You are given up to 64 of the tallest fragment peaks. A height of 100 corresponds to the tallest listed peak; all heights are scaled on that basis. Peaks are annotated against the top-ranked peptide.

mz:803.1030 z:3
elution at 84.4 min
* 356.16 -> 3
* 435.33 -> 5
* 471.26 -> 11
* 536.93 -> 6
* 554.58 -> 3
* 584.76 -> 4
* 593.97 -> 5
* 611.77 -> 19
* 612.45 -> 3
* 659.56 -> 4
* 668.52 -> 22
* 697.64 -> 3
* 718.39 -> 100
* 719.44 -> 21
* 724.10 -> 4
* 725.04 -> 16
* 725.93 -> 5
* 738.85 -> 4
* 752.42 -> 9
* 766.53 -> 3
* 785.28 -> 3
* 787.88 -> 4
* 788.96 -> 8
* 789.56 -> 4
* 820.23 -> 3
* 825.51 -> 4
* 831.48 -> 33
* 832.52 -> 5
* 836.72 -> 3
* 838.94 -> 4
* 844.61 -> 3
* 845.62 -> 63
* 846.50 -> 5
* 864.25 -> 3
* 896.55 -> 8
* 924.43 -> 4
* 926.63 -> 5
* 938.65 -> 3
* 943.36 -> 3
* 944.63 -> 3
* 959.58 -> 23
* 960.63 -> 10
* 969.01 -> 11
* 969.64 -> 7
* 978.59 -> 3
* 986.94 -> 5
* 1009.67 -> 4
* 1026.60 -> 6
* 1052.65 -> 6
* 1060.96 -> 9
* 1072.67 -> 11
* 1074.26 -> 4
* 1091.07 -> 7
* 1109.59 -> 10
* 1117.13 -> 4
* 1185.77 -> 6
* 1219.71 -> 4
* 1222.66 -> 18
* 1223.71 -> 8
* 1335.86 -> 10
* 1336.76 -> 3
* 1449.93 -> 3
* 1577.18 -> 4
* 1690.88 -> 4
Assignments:
mz,ion
435.33,y3 +FLR
718.39,y6 +PDA
831.48,y7 +I
959.58,y8 +Q
1072.67,y9 +I
536.93,y9++
1185.77,y10 +L
864.25,y17++
969.01,y19++ +PL
1026.60,y20++ +D
356.16,b5
471.26,b6 +D
752.42,b9 +PLA
924.43,b11 +GD
1052.65,b13 +GA
1109.59,b14 +G
1222.66,b15 +I
611.77,b15++
1335.86,b16 +L
668.52,b16++
725.04,b17++ +I
788.96,b18++ +Q
845.62,b19++ +I
1060.96,b23++
1117.13,b24++ +L
659.56,b16-H2O++
896.55,a11
719.44,y6 isotope
832.52,y7 isotope
960.63,y8 isotope
1223.71,b15 isotope
1336.76,b16 isotope
Top candidate: GAVGADPLAGDGAGILIQIPDAFLR, probability 0.99
PTMs: none
Elemental formula: C108H175N29O33
Precursor mass error: -1.5 ppm
Bonds covered: 15 of 24
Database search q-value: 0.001

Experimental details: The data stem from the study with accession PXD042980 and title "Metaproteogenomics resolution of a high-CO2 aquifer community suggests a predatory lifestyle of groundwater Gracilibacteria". Recorded for this sample: organism: groundwater microbial community; material: filtered groundwater biomass; setting: high-CO2 cold-water geyser groundwater; extract: SDS protein extract, in-gel tryptic digest. The enzyme used for digestion was trypsin. Spectra from LTQ Orbitrap Elite, fragmentation method CID. Fragment tolerance: 0.5 m/z.